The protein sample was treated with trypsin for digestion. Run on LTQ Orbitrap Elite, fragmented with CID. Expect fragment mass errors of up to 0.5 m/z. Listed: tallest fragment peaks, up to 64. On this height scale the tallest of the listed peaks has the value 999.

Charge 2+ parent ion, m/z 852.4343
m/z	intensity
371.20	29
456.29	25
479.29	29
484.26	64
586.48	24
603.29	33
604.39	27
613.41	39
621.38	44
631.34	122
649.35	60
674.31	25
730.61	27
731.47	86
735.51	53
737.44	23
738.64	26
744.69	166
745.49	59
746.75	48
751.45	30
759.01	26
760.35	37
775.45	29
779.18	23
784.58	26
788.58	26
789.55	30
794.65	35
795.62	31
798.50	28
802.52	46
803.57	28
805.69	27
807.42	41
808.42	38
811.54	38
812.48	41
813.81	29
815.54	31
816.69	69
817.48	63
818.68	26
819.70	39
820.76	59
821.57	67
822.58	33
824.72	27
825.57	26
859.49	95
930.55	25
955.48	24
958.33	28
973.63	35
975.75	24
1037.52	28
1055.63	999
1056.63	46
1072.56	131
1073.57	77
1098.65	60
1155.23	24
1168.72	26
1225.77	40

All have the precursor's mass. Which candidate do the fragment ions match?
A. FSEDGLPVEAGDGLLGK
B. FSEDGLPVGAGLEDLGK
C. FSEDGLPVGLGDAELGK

FSEDGLPVGAGLEDLGK, candidate B.

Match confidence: probable
Peak annotations:
479.29  b4
621.38  a6
631.34  b6-H2O
649.35  b6
731.47  y7
784.58  y8-H2O
802.52  y8
803.57  y8 13C
859.49  y9
955.48  b10-H2O
973.63  b10
1055.63  y11
1056.63  y11 13C
1168.72  y12
1225.77  y13